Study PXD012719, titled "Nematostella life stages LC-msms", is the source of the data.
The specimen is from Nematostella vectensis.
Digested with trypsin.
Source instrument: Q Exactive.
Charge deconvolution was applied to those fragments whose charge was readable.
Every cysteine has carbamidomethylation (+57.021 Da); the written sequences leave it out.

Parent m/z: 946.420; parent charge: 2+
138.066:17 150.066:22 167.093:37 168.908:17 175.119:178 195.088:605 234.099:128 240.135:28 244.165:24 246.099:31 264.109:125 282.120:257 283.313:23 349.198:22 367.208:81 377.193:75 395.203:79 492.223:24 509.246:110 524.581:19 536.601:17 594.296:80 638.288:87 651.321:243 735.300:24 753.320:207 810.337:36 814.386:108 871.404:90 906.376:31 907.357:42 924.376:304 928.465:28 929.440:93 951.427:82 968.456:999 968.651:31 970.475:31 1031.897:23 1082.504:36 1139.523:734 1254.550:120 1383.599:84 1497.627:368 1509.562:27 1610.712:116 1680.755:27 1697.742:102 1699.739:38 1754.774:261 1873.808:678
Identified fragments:
m/z 167.093: a2
m/z 175.119: y1
m/z 195.088: b2
m/z 264.109: b3-H2O
m/z 282.120: b3
m/z 367.208: a4
m/z 377.193: b4-H2O
m/z 395.203: b4
m/z 492.223: b5-NH3
m/z 509.246: b5
m/z 594.296: y5
m/z 638.288: b6
m/z 651.321: y6
m/z 735.300: b7-H2O
m/z 753.320: b7
m/z 810.337: b8
m/z 814.386: y7
m/z 871.404: y8
m/z 906.376: b9-H2O
m/z 907.357: b9-NH3
m/z 924.376: b9
m/z 951.427: y9-NH3
m/z 968.456: y9
m/z 1082.504: y10
m/z 1139.523: y11
m/z 1254.550: y12
m/z 1383.599: y13
m/z 1497.627: y14
m/z 1610.712: y15
m/z 1697.742: y16
m/z 1754.774: y17
Interpretation: HGSINEDGNPGYGGSQFR (99%)
Modified residues: none | Bonds covered: 14 of 17 | Taxon: Nematostella vectensis | Peptide ends: one end was not made by the enzyme | Residues whose order the peaks leave open: G14-F17